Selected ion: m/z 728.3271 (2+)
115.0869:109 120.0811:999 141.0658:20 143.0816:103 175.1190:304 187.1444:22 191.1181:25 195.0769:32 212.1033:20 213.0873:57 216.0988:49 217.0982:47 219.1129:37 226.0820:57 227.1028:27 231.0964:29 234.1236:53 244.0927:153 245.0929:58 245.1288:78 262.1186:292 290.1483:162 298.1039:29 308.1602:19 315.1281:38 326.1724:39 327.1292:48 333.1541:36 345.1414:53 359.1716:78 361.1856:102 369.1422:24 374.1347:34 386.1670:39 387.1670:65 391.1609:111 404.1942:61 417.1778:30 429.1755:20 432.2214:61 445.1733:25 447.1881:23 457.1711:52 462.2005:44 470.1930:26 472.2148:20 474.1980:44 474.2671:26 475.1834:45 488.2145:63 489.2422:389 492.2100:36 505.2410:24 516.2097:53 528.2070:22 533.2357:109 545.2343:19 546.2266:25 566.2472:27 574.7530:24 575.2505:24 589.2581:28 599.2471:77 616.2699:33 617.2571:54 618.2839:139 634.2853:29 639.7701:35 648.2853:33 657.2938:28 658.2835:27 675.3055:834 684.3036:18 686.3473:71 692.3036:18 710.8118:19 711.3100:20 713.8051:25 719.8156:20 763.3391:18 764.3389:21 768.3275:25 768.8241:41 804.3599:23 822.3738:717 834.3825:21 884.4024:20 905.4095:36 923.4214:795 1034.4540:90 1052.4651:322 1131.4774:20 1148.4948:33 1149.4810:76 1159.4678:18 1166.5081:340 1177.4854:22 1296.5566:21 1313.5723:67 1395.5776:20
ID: unknown
Observed mass: 1454.640 Da

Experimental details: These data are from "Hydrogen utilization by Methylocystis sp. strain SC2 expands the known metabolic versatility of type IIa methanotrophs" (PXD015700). organism=Methylocystis hydrogenophila. Sample conditions: strain: SC2; material: cells. Protein digestion was performed with trypsin. The mass spectrometer used for acquisition was Q Exactive.